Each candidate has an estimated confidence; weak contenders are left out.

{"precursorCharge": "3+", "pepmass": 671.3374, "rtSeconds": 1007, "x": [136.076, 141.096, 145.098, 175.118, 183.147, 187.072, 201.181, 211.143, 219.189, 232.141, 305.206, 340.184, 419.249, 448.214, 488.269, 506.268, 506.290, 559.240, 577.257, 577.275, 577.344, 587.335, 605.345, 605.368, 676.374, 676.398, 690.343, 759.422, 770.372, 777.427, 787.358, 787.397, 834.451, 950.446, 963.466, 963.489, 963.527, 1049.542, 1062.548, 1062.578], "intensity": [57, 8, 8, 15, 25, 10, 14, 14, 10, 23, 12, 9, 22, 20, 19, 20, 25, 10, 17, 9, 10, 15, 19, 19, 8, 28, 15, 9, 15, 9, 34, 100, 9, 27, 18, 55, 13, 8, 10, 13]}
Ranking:
  [+304.2054]-NSVATGEVYPLESEGR	99%
Modifications: an iTRAQ 8-plex tag on the N-terminus
Molecular formula: C79[13C]7H138N23[15N]O31
Calculated monoisotopic mass: 2011.0165 Da
Observed mass: 2010.990 Da
Order taken from the database: S13-E14
Peak annotations: immonium Y 136.076; y1 175.118; internal GE 187.072; internal PL 211.143; y2 232.141; internal PLE 340.184; b1 419.249; y4 448.214; b2-H2O 488.269; b2 506.290; y5-H2O 559.240; y5 577.257; b3-H2O 587.335; b3 605.345; b4 676.398; y6 690.343; b5-H2O 759.422; y7-NH3 770.372; b5 777.427; y7 787.397; b6 834.451; y8 950.446; b7 963.489; y9 1049.542; b8 1062.578

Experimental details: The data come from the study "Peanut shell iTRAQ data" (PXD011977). This sample is of Arachis hypogaea origin. Sample details: run type: fraction series; material: shell; extract: high-pH reversed-phase peptide fraction; itraq channels: mixed treatment conditions. The sample was digested using trypsin. Acquired on TripleTOF 5600.